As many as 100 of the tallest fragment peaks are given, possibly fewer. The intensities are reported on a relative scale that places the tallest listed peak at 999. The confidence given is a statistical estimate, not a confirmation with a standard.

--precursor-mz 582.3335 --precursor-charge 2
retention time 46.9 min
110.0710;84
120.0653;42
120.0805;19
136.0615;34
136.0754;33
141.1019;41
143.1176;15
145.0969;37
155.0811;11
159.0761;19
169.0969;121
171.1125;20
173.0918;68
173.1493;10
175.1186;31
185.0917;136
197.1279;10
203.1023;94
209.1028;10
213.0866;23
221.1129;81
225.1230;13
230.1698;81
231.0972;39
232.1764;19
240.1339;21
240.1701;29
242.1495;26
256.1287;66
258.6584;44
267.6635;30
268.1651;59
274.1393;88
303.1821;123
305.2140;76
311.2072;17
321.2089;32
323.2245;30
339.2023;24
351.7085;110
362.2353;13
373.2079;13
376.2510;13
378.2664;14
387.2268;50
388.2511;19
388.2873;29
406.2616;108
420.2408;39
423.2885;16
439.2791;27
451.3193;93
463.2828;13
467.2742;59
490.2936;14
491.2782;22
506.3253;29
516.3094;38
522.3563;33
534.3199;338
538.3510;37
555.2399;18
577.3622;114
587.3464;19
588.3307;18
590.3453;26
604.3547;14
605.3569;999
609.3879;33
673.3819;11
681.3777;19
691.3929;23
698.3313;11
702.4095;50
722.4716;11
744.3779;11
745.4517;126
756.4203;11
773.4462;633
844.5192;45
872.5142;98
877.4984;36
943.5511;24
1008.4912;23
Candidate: [+304.2071]-TQAPAVATT, very strong, 99%
Modified residues: a TMTpro tag on the N-terminus
Elemental formula: C44[13C]7H87N11[15N]2O17
Calculated mass: 1162.6518 Da
Mass error: +0.5 ppm
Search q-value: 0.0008
Precursor neutral mass: 1162.652 Da
Assigned peaks:
120.0653 y(1)+
141.1019 internal AP-CO
143.1176 internal AV-CO
145.0969 internal AT-CO
155.0811 internal AT-H2O
169.0969 internal AP
171.1125 internal AV
173.0918 internal AT
203.1023 y(2)-H2O+
221.1129 y(2)+
240.1339 internal APA
242.1495 internal AVA
268.1651 internal PAV
274.1393 y(3)-H2O+
305.2140 tag ion
339.2023 internal APAV
373.2079 y(4)-H2O+
378.2664 a(1)+
406.2616 b(1)+
506.3253 a(2)+
516.3094 b(2)-H2O+
534.3199 b(2)+
577.3622 a(3)+
587.3464 b(3)-H2O+
588.3307 b(3)-NH3+
605.3569 b(3)+
702.4095 b(4)+
745.4517 a(5)+
756.4203 b(5)-NH3+
773.4462 b(5)+
844.5192 a(6)+
872.5142 b(6)+
943.5511 b(7)+

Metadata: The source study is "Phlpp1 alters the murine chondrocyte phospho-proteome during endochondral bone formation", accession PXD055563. Organism: Mus musculus. Proteins were proteolysed with trypsin. Measured on Orbitrap Fusion Lumos.